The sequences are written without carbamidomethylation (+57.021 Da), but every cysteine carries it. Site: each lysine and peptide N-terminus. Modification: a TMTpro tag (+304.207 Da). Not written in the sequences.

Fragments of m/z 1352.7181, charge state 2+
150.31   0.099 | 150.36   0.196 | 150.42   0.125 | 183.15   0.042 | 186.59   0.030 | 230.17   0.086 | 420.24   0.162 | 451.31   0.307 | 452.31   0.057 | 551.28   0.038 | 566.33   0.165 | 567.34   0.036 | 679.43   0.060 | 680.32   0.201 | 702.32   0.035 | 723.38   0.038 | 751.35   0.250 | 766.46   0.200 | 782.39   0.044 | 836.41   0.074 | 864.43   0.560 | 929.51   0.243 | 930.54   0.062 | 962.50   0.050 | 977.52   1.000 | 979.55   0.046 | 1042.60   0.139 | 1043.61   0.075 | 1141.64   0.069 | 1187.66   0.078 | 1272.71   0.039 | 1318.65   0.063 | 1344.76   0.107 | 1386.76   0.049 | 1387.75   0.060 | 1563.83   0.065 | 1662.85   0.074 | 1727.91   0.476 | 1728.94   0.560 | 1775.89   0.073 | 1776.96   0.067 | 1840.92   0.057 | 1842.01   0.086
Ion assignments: 977.52 b(6)+; 864.43 b(5)+; 1727.91 y(12)+; 451.31 y(1)+; 751.35 b(4)+; 929.51 y(5)+; 680.32 b(3)+; 766.46 y(4)+; 566.33 y(2)+; 420.24 b(1)+; 1042.60 y(6)+; 1187.66 b(8)+; 1662.85 b(12)+; 679.43 y(3)+; 1387.75 y(9)+ M+1; 1386.76 y(9)+; 1272.71 y(8)+; 551.28 b(2)+
Peptide call: DMEALLPLMNMVIYSIDK
Assignment confidence: almost certain, 99%
Elemental formula: C109[13C]14H204N22[15N]4O34S3 | Matched intensity: 65% | Bonds covered: 15 of 17

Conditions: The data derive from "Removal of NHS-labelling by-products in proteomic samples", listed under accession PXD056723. The study's record names Homo sapiens and Bos taurus. The peptides come from proteins digested with trypsin. Setup: Orbitrap Ascend, HCD.